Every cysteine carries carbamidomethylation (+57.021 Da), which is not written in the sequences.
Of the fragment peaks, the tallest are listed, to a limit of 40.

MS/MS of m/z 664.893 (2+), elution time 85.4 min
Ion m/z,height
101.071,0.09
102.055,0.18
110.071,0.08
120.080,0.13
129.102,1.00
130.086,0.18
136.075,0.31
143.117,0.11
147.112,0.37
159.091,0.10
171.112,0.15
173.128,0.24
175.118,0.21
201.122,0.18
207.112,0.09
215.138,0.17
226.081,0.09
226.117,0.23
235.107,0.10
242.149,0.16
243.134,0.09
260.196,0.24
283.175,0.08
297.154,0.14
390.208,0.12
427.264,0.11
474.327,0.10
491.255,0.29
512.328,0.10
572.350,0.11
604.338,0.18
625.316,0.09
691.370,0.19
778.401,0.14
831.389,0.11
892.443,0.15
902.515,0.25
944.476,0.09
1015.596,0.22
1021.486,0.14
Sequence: ANKLDDVVTIIK - 99%
Mods: none
Share of listed intensity explained: 38%
Measured neutral mass: 1327.771 Da
Residues the ladder does not order: A1-N2, D5-V8, T9-I10
Identified fragments:
- y1-H2O, 129.102
- y1, 147.112
- y8, 902.515
- y2, 260.196
- y9, 1015.596
- y1-NH3, 130.086
- b3-NH3, 297.154
- b4, 427.264
- y10 2+, 572.350
- y4, 474.327

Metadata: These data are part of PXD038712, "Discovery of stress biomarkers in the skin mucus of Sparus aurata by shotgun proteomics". Species sampled: Sparus aurata. Conditions of this sample: material: skin mucus; treatment: hypoxia. The digesting enzyme was trypsin. Tandem mass spectra were obtained on Q Exactive.